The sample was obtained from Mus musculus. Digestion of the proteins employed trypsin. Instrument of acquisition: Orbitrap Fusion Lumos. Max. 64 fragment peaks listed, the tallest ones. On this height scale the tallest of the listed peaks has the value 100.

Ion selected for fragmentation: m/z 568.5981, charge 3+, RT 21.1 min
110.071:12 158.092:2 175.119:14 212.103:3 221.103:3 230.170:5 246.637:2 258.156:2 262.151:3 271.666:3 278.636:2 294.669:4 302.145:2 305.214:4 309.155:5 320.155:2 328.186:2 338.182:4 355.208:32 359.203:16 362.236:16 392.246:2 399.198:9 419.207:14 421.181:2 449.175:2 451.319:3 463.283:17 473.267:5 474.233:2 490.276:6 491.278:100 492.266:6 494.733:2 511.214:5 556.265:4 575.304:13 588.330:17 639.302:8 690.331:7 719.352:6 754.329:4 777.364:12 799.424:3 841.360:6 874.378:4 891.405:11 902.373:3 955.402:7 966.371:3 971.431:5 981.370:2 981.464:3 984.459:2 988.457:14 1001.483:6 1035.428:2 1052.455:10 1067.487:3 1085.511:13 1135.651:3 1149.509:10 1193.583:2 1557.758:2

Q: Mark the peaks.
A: y1 +R 175.119 | y3 +PM(+15.99) 419.207 | y4 +H 556.265 | y4^2 278.636 | b1 +(+304.21)-G 362.236 | b2 +E 491.278 | b3 +P 588.330 | b5 +PN 799.424 | b7 +SD 1001.483 | y1-17 158.092 | y2-64 258.156 | y3-64 355.208 | y4-64 492.266 | y4-64^2 246.637 | y5-64 639.302 | y6-64 754.329 | y7-64 841.360 | y8-64 955.402 | y9-64 1052.455 | y10-64 1149.509 | b2-18 473.267 | b7-17 984.459 | a2 463.283 | internal PN 212.103 | internal PPN 309.155 | internal PPNSD 511.214 | imm H 110.071 | cleaved tag 305.214

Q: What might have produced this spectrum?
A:
1) (+304.21)-GEPPNSDM(+15.99)HPM(+15.99)R [99%]

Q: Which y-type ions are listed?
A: y1, y3 and y4.

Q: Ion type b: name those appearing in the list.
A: b1, b2, b3, b5 and b7.